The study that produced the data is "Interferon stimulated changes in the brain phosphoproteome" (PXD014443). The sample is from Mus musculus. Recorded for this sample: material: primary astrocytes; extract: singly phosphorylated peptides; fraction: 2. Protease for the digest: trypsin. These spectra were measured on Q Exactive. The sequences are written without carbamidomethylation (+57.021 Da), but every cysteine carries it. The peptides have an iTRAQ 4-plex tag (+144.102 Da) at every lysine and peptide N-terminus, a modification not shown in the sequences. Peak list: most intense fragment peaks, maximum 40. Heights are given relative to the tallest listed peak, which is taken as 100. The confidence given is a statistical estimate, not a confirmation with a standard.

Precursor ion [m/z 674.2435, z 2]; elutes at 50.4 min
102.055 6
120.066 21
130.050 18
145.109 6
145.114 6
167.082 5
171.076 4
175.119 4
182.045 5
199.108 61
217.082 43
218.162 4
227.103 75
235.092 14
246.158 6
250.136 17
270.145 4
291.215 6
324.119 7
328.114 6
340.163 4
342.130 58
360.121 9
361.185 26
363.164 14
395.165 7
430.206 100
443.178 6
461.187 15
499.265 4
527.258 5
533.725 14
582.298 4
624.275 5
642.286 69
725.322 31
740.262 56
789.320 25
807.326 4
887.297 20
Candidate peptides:
1) TDS(+79.97)PDM(+15.99)PEDT [99%]
Mods: phosphorylation on S3 and oxidation on M6
Molecular formula: C47[13C]3H79N11[15N]O27PS
Calculated mass: 1346.4707 Da
Share of listed intensity explained: 80%
Bonds covered: 6 of 9
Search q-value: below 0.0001
From protein: DET1- and DDB1-associated protein 1 (Dda1, Q9D9Z5)
Organism: Mus musculus
Labelled peaks: [(120.066, "y1"), (235.092, "y2"), (461.187, "y4"), (246.158, "b1"), (361.185, "b2"), (740.262, "b5"), (887.297, "b6"), (102.055, "y1-H2O"), (217.082, "y2-H2O"), (443.178, "y4-H2O"), (430.206, "b3-H3PO4"), (527.258, "b4-H3PO4"), (642.286, "b5-H3PO4"), (789.320, "b6-H3PO4"), (218.162, "a1"), (199.108, "internal PE-CO"), (227.103, "internal PE"), (324.119, "internal PED-H2O"), (342.130, "internal PED"), (360.121, "internal PDM(+15.99)"), (145.109, "intact tag")]